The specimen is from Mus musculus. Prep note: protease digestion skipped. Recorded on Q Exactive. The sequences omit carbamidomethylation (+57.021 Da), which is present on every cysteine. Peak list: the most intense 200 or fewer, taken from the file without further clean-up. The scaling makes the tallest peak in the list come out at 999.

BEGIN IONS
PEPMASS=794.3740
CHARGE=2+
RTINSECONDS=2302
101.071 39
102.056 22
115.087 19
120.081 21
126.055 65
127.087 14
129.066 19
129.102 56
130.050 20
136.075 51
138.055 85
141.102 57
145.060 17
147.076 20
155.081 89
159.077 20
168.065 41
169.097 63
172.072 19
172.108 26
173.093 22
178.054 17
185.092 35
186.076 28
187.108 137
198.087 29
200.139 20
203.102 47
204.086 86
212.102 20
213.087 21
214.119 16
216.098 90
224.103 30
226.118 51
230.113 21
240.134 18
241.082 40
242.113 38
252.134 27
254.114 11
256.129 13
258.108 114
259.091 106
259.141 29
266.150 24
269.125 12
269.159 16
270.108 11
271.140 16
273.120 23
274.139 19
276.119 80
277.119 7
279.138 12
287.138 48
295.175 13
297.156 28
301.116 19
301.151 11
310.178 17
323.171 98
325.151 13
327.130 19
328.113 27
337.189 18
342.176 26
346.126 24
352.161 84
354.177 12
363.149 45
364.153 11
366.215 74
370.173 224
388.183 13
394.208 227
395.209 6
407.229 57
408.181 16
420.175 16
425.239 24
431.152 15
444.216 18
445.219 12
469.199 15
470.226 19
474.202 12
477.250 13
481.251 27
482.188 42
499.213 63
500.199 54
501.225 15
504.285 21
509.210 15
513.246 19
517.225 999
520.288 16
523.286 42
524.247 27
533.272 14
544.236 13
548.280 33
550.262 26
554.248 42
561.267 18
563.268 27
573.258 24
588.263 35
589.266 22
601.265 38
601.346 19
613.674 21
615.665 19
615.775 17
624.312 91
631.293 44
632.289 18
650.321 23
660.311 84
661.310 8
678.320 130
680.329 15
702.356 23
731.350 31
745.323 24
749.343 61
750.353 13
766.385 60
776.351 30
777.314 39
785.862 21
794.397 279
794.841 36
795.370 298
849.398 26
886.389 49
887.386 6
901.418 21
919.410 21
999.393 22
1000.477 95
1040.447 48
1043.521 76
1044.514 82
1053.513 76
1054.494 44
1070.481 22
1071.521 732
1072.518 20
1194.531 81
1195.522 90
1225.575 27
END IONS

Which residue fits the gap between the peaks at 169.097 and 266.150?
gap=97.053; residue=proline (P); residue mass=97.053

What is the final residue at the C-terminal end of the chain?
Residue: glutamate (E).

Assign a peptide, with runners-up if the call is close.
APPGAPGPGPGSGAPGSQE
Confidence: almost certain, 99%

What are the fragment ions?
mz,ion
101.07,Imm-Q
102.06,Imm-E
127.09,int(PG-CO)
129.07,int(GA)
130.05,y_1-H2O
141.10,a_2
145.06,int(GS)
155.08,int(PG)
169.10,b_2
198.09,int(SQ-H2O)
212.10,int(GPG)
216.10,int(SQ)
224.10,int(PGS-H2O)
226.12,int(PGA)
242.11,int(PGS)
252.13,int(PPG)
258.11,y_2-H2O
259.09,y_2-NH3
266.15,b_3
273.12,int(GSQ)
276.12,y_2
277.12,y_2 isotope
295.18,a_4
323.17,b_4
346.13,y_3-NH3
363.15,y_3
364.15,y_3 isotope
366.22,a_5
370.17,int(PGSQ)
394.21,b_5
395.21,b_5 isotope
420.18,y_4
499.21,y_5-H2O
500.20,y_5-NH3
517.23,y_5
520.29,a_7
548.28,b_7
588.26,y_6
589.27,y_6 isotope
702.36,b_9
785.86,parent-NH3++
886.39,y_10
887.39,y_10 isotope
1000.48,b_13
1043.52,a_14
1053.51,b_14-H2O
1071.52,b_14
1072.52,b_14 isotope
1194.53,y_14

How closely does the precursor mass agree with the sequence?
Using the theoretical m/z of 794.3735, one obtains an error of +0.6 ppm.

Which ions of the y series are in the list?
y2, y3, y4, y5, y6, y10 and y14.